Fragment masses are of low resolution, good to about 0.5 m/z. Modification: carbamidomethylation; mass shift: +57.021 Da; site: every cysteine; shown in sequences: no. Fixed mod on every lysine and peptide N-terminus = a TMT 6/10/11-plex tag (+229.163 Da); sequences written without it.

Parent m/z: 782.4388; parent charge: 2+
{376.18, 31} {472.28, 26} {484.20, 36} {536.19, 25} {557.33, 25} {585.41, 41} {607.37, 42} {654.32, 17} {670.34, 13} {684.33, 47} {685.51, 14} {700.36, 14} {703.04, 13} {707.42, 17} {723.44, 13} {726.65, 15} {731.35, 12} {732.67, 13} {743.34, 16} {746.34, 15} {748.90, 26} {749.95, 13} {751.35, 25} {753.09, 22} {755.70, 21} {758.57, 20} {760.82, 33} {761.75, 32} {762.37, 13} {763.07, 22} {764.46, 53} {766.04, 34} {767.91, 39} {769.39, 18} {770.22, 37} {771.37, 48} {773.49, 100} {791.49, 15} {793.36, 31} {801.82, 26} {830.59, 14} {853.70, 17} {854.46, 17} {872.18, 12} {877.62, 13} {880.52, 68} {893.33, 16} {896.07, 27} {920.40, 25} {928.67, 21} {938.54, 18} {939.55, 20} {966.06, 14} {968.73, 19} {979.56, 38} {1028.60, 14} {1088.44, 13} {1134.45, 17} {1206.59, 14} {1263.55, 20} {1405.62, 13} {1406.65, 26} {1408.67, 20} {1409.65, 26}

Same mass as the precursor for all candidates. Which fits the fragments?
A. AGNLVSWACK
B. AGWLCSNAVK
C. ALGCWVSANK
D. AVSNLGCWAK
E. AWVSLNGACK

A (AGNLVSWACK).

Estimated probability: 0.99
Fragment matches: p-H2O^2+ at 773.49; y5 at 880.52; b6 at 771.37; b5 at 684.33; y3 at 607.37; b4 at 585.41; y6 at 979.56; y1 at 376.18; y4 at 793.36; b3 at 472.28; y2 at 536.19; a4 at 557.33; b7-H2O at 939.55; y9 at 1263.55; b5 13C at 685.51; b8 at 1028.60; y8 at 1206.59